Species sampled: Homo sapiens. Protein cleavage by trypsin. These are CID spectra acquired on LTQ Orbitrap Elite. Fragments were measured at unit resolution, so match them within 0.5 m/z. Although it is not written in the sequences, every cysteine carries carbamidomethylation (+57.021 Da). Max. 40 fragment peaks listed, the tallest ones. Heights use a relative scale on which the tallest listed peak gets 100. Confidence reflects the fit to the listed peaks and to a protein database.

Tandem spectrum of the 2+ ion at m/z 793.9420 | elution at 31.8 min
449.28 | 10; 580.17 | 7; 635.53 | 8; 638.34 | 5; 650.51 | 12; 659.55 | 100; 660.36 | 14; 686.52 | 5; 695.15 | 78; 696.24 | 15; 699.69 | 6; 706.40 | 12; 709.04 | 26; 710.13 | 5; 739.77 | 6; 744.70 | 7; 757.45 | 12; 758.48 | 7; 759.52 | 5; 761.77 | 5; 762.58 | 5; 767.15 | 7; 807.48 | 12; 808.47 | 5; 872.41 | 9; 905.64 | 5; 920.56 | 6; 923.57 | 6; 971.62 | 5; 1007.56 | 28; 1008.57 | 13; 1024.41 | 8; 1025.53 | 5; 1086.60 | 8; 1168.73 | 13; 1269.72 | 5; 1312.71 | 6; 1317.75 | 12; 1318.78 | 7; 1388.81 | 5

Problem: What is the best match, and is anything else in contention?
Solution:
1. VVAPNVSLTSAVSQSK	secure

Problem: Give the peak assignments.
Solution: 449.28 y4, 650.51 b7-NH3 or y13-H2O++, 659.55 y13++, 695.15 y14++, 706.40 y7, 762.58 b8-H2O, 807.48 y8, 808.47 y8 isotope, 920.56 y9, 1007.56 y10, 1008.57 y10 isotope, 1317.75 y13, 1318.78 y13 isotope, 1388.81 y14

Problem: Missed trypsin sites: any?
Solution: No, none.

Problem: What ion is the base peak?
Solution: m/z 659.55 is identified as y13++, representing the last 13 residues (PNVSLTSAVSQSK), charge 2+.